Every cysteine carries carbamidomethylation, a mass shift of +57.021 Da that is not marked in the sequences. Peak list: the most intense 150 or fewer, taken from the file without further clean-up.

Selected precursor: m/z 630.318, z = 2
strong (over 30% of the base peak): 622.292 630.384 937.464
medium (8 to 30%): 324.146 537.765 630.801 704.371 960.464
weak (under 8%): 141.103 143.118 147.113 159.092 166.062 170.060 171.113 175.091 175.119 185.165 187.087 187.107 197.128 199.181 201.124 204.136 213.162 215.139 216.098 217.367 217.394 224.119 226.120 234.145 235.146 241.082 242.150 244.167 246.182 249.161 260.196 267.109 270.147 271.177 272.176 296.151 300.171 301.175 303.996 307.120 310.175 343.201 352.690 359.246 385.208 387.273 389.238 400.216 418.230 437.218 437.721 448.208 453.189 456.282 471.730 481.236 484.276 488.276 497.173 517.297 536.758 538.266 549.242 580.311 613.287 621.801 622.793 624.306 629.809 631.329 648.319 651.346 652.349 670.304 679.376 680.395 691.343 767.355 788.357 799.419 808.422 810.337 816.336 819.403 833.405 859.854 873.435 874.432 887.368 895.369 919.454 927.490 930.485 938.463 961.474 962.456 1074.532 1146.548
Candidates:
1. LWSPQVTEDGK 0.99
Modified residues: none | Formula: C56H86N14O19 | Calculated mass: 1258.6194 Da | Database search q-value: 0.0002 | Source protein: PDZ and LIM domain protein 3 (PDLIM3, Q3SYZ8) | Organism: Bos taurus | Precursor neutral mass: 1258.621 Da | Residues the ladder does not order: P4-Q5, E8-D9
Marked peaks: y1 = 147.113, y2 = 204.136, y4 = 448.208, y5 = 549.242, y6 = 648.319, y8 = 873.435, y8++ = 437.218, y9 = 960.464, y10 = 1146.548, b2 = 300.171, y2-NH3 = 187.107, y9-H2O++ = 471.730, a2 = 272.176, parent-NH3++ = 621.801, immonium W = 159.092, b2 isotope = 301.175, y8++ isotope = 437.721, y8 isotope = 874.432, y9 isotope = 961.474

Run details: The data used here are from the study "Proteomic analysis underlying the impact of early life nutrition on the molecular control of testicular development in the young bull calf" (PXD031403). Taxonomy: Bos taurus. Experimental condition: material: testes parenchyma. The protease here was trypsin. How were the spectra acquired? On Q Exactive, using HCD.